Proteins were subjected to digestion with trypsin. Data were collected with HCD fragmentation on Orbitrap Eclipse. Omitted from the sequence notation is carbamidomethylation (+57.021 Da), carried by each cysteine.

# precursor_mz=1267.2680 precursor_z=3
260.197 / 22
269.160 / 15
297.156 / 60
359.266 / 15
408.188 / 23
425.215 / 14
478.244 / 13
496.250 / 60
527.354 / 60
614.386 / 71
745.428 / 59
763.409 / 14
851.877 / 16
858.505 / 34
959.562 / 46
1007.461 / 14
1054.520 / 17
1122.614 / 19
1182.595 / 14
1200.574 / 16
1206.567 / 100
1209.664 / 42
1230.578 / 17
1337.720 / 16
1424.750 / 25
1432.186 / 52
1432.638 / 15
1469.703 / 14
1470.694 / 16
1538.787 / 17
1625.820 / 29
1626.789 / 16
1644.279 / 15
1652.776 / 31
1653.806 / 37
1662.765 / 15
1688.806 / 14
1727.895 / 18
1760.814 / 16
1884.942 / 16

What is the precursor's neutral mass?
3798.782 Da, found by subtracting 1.00728 from the m/z and multiplying the difference by 3.

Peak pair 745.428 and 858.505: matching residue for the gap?
The match is leucine or isoleucine (L/I): gap 113.077, residue mass 113.084.

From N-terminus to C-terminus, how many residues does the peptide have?
Number of residues: 38.

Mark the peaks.
y2 (260.20); a3 (269.16); b3 (297.16); y3 (359.27); b5-NH3 (408.19); b5 (425.22); b6-H2O (478.24); b6 (496.25); y5 (527.35); y6 (614.39); y7 (745.43); b9 (763.41); y8 (858.51); y9 (959.56); b11 (1054.52); y10 (1122.61); b12 (1182.60); y11 (1209.66); y24++ (1230.58); y12 (1337.72); y13 (1424.75); b15 (1469.70); b15 iso1 (1470.69); y14 (1538.79); y15 (1625.82); y32-NH3++ (1644.28); y32++ (1652.78); y18 (1884.94)

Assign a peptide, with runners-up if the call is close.
AQPGAAPGLYQQSAEGSSSQGTTSNSQSYTIMSPAVLK
Conf.: almost certain

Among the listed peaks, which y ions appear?
y2, y3, y5, y6, y7, y8, y9, y10, y11, y12, y13, y14, y15, y18, y24 and y32.